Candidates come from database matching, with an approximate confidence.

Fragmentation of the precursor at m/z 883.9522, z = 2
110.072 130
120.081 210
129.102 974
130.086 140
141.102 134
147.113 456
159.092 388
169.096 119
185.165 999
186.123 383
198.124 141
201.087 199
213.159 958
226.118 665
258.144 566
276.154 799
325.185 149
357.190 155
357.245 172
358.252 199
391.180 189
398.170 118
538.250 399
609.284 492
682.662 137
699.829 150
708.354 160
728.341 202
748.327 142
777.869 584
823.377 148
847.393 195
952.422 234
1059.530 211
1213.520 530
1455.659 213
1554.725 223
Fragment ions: y1 at 147.113; y2 at 276.154; y3 at 391.180; y4 at 538.250; y5 at 609.284; y6 at 708.354; y7 at 823.377; y8 at 952.422; y10 at 1213.520; y11(2+) at 699.829; y12 at 1455.659; y12(2+) at 728.341; y13 at 1554.725; y13(2+) at 777.869; b2 at 213.159; b9 at 1059.530; y1-H2O at 129.102; y1-NH3 at 130.086; y2-H2O at 258.144; a2 at 185.165; Imm-F at 120.081
Leading candidate: VLVGK(+57.02)NFEDVAFDEK
Posterior probability: 90%
Other contenders: none found
Modified residues: carbamidomethylation on K5
Precursor mass error: +0.7 ppm
Intensity explained: 72%
Backbone bonds with an ion: 12 of 14
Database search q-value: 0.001
Source protein: Protein disulfide-isomerase (P4HB, P07237)
Species: Homo sapiens
Precursor neutral mass: 1765.890 Da
Order taken from the database: V1-L2, N6-F7

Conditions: Species: Homo sapiens. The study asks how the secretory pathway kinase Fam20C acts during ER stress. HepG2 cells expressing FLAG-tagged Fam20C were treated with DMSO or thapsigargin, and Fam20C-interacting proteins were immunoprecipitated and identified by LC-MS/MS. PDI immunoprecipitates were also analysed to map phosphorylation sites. Recorded for this sample: strain: HepG2; material: cells; genotype: FLAG-tagged Fam20C overexpression; extract: anti-FLAG immunoprecipitation, in-gel digest. Digested with trypsin. Which instrument and fragmentation? Q Exactive and HCD.